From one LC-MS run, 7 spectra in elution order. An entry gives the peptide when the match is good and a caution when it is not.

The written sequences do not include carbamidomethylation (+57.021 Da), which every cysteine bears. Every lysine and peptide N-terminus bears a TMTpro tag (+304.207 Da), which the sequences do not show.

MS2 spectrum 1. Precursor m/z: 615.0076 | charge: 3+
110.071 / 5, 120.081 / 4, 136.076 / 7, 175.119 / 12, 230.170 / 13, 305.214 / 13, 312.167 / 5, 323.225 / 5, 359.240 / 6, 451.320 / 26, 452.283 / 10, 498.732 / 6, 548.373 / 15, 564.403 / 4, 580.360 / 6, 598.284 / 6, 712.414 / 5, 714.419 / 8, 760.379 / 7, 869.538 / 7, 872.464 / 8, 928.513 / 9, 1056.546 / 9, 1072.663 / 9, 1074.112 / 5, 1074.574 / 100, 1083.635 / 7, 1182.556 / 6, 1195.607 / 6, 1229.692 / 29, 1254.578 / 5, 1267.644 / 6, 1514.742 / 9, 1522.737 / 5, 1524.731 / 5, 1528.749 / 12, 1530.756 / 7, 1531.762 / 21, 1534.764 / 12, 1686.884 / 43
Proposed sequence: GEGPDVDVSLPK with a sodium ion in place of a proton (+21.982 Da); the site is not settled
Confidence: low
Peak identities: {"451.320": "y1", "548.373": "y2", "1083.635": "y7", "760.379": "b5", "1182.556": "b9", "305.214": "tag ion"}

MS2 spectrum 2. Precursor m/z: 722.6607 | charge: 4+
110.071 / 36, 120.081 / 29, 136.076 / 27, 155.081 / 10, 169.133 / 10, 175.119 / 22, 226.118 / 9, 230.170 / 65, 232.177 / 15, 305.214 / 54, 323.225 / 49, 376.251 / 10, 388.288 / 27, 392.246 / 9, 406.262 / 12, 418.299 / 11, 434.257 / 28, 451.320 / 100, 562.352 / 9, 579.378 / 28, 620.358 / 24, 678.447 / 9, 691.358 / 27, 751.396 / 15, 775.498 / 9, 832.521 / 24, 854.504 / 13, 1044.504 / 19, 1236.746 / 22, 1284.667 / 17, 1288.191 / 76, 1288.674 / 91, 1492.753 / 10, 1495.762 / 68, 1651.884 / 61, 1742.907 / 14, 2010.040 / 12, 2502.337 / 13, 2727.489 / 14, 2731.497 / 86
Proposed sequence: EAGELKPEEEITVGPVQK plus a sodium ion in place of a proton (+21.982 Da), site not determined
Confidence: fairly high
Peak identities: {"451.320": "y1", "579.378": "y2", "678.447": "y3", "775.498": "y4", "832.521": "y5", "1651.884": "y12", "434.257": "b1", "691.358": "b4", "1236.746": "b6", "1742.907": "b10", "562.352": "y2-NH3", "406.262": "a1", "305.214": "tag ion"}

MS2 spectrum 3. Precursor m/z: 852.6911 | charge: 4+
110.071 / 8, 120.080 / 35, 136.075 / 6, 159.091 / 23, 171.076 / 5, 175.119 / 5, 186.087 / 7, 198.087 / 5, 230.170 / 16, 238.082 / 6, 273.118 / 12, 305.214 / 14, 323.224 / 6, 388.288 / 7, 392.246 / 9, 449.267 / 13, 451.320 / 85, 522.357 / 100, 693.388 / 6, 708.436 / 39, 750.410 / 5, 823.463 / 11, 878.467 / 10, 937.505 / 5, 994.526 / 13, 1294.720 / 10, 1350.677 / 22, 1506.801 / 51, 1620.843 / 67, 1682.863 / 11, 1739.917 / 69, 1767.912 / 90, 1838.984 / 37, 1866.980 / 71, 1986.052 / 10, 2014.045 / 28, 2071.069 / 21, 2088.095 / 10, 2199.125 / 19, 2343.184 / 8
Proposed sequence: SGPFGQIFRPDNFVFGQSGAGNN[Deamidated]WAK
Confidence: fairly high
Peak identities: {"451.320": "y1", "522.357": "y2", "708.436": "y3", "823.463": "y4", "937.505": "y5", "994.526": "y6", "392.246": "b1", "449.267": "b2", "693.388": "b4", "750.410": "b5", "878.467": "b6", "1294.720": "b9", "1506.801": "b11", "1620.843": "b12", "1767.912": "b13", "1866.980": "b14", "2014.045": "b15", "2071.069": "b16", "2199.125": "b17", "2343.184": "b19", "1739.917": "a13", "1838.984": "a14", "1986.052": "a15", "186.087": "internal GQ", "273.118": "internal GQS", "120.080": "imm. F", "159.091": "imm. W", "305.214": "tag ion"}

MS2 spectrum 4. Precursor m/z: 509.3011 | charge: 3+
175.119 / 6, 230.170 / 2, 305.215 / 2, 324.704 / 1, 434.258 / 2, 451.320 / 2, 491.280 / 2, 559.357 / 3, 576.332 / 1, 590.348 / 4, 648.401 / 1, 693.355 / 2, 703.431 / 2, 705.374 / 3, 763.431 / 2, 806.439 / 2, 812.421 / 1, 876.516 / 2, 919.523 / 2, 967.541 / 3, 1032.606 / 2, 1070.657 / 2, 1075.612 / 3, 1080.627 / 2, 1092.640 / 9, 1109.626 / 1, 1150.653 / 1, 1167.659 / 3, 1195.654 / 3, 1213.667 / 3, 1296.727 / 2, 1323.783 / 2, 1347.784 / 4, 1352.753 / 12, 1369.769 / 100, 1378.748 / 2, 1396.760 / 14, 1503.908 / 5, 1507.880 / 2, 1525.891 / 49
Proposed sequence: EGVIIEILASR and a sodium ion in place of a proton (+21.982 Da), position not fixed by the fragments
Confidence: fairly high
Peak identities: {"175.119": "y1", "559.357": "y5", "1092.640": "y10", "434.258": "b1", "491.280": "b2", "590.348": "b3", "703.431": "b4", "967.541": "b6", "1080.627": "b7", "693.355": "y6-NH3", "806.439": "y7-NH3", "919.523": "y8-NH3", "1075.612": "y10-NH3", "1525.891": "p", "305.215": "tag ion"}

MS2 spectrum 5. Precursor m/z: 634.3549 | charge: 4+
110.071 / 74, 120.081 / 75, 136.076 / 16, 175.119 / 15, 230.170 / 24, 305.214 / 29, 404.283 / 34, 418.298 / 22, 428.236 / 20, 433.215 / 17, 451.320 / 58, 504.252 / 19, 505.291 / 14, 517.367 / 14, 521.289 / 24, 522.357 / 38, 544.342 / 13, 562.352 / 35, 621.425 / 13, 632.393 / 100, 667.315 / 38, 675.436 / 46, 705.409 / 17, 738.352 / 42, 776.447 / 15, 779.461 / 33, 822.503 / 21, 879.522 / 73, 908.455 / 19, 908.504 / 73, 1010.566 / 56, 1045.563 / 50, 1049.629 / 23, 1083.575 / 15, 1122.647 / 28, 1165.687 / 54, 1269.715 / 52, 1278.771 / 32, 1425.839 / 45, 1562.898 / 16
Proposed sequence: no confident match

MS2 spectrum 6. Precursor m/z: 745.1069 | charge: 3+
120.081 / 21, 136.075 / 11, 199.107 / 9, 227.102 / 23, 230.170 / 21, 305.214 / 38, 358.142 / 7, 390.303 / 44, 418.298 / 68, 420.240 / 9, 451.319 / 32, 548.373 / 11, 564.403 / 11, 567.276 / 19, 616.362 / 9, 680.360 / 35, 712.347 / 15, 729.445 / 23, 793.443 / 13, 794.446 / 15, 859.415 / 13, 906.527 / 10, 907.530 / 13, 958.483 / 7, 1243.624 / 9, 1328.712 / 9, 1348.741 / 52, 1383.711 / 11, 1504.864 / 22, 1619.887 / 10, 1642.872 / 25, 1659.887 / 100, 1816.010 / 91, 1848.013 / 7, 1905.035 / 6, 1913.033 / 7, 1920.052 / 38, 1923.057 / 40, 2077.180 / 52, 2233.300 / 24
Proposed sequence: no reliable match

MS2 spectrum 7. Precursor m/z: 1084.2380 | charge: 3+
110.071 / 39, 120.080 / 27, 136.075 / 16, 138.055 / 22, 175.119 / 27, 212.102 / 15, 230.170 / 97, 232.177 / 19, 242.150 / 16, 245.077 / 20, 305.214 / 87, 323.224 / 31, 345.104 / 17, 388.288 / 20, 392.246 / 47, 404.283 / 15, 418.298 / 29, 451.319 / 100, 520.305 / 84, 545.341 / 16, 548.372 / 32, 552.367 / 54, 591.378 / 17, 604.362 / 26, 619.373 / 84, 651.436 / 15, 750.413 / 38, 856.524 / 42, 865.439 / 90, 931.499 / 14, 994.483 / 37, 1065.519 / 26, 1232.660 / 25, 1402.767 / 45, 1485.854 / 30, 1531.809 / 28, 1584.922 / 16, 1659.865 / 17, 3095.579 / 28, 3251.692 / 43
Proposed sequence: SQVMDEATALQLQEGLTSIEEVTK with a sodium ion in place of a proton (+21.982 Da); the site is not settled
Confidence: fairly high
Peak identities: {"451.319": "y1", "552.367": "y2", "651.436": "y3", "931.499": "y5", "1232.660": "y8", "1402.767": "y10", "1531.809": "y11", "1659.865": "y12", "392.246": "b1", "520.305": "b2", "619.373": "b3", "750.413": "b4", "865.439": "b5", "994.483": "b6", "1065.519": "b7", "591.378": "a3", "242.150": "internal LQ", "245.077": "internal DE", "305.214": "tag ion"}

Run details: Organism(s): Mus musculus. The sample: material: chondrocytes; extract: total protein (unenriched); fraction: 08. The digesting enzyme was trypsin. Mass spectrometer: Orbitrap Fusion Lumos.